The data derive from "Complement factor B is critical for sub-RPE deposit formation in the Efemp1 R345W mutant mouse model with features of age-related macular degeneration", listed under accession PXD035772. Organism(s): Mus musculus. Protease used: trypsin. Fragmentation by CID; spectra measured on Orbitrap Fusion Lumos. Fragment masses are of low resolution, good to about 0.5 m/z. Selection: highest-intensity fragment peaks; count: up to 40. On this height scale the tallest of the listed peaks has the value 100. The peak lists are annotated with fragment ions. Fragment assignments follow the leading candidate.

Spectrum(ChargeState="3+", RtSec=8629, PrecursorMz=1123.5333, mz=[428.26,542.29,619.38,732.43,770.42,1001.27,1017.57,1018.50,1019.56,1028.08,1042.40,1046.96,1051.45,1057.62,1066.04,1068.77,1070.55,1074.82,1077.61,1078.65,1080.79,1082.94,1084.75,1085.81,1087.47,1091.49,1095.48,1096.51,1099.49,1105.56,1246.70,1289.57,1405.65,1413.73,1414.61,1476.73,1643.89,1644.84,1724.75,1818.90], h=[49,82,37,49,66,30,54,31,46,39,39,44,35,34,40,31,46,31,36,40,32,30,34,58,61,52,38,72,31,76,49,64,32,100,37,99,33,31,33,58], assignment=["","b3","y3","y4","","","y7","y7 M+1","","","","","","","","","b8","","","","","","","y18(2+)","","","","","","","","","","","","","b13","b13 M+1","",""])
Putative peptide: [TMT6plex]-QLAP[Oxidation]GMVQQMQSVCSDCNGEGEVINEK[TMT6plex]
Match confidence: 70%
Also possible: [TMT6plex]-QLAPGM[Oxidation]VQQMQSVCSDCNGEGEVINEK[TMT6plex] (15%); something unlisted (15%)
The fragments leave the site open.